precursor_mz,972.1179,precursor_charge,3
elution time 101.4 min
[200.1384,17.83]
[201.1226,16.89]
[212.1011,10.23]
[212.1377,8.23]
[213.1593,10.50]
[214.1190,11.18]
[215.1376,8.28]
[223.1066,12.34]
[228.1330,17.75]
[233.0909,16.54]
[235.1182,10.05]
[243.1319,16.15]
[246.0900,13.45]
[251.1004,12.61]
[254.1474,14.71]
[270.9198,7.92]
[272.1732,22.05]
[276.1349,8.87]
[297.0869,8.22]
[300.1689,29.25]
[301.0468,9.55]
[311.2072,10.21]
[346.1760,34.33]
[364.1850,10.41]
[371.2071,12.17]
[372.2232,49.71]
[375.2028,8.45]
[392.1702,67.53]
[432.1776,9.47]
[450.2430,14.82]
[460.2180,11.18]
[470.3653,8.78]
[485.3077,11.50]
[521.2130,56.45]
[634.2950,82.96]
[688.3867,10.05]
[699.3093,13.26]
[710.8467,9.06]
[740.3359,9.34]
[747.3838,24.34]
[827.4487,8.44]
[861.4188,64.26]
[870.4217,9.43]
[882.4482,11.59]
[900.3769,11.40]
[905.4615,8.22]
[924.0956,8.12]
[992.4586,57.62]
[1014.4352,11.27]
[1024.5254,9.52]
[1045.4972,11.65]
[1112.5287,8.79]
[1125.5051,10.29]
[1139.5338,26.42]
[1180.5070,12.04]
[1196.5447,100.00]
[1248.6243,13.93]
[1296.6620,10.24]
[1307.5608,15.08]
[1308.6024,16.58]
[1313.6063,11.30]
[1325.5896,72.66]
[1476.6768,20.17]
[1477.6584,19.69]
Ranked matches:
1. YSLVNPHAYTESNIEGFMNILEGC(cam)R | 0.99
Modifications: carbamidomethylation on C24 | Molecular formula: C127H192N34O41S2 | Monoisotopic mass: 2913.3426 Da | Mass error: -3.7 ppm | Bonds covered: 14 of 24 | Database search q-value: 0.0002
Peak labels:
* 200.14 = internal NI-28
* 201.12 = internal SL
* 212.10 = internal NP
* 213.16 = internal LV
* 214.12 = internal VN
* 215.14 = internal IE-28
* 223.11 = a2
* 228.13 = internal NI
* 233.09 = b2-18
* 235.12 = internal PH
* 243.13 = internal IE
* 246.09 = internal MN
* 251.10 = b2
* 346.18 = b3-18
* 364.19 = b3
* 392.17 = y3
* 521.21 = y4
* 634.30 = y5
* 699.31 = internal PHAYTE
* 710.85 = y12-18^2
* 747.38 = y6
* 861.42 = y7
* 882.45 = b8
* 992.46 = y8
* 1045.50 = b9
* 1139.53 = y9
* 1196.54 = y10
* 1325.59 = y11
* 1476.68 = b13

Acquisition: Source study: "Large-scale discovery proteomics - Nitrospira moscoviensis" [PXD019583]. The sample derives from Nitrospira moscoviensis. Sample conditions: run type: fraction series; strain: M-1; genome: NZ_CP011801.1; material: cells; medium: NOB mineral salts medium with nitrite; setting: membrane bioreactor, steady state; extract: soluble protein fraction, high pH reversed-phase fractionated; fraction: high pH fraction 7. Enzyme used for proteolysis: trypsin. Spectrometer: Q Exactive.